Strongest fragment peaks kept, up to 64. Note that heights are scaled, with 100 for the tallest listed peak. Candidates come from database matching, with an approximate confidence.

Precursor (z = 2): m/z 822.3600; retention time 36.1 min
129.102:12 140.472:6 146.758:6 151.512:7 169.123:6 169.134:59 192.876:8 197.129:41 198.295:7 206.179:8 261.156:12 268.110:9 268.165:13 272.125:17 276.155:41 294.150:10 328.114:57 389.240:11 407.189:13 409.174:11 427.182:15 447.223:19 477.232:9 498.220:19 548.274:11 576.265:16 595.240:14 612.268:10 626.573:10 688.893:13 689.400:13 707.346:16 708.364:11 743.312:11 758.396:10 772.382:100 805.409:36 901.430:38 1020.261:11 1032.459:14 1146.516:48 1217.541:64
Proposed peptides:
  DDPVANMEPVQ[Deamidated]GENK (90%)
Error: -5.5 ppm; Share of listed intensity explained: 68%; Cleavages seen: 10 of 14; Source protein: Dynein axonemal assembly factor 10 (DNAAF10, Q96MX6); Taxon: Homo sapiens; Precursor neutral mass: 1642.705 Da; Order not shown by the fragments: P9-V10, G12-E13, N14-K15
Labelled peaks: y7 at 772.382 | y11 at 1217.541 | int. PV-CO at 169.134 | b3 at 328.114 | y10 at 1146.516 | int. PV at 197.129 | y8 at 901.430 | b5 at 498.220 | y4 at 447.223 | y13^2 at 707.346 | y5 at 576.265 | b4 at 427.182 | y9 at 1032.459 | b6-NH3 at 595.240 | int. PVA at 268.165 | y1-H2O at 129.102 | y2 at 261.156 | b7 at 743.312 | b4-H2O at 409.174 | b6 at 612.268

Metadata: Species of origin: Homo sapiens. The digest was prepared with trypsin. Peptides were fragmented with HCD.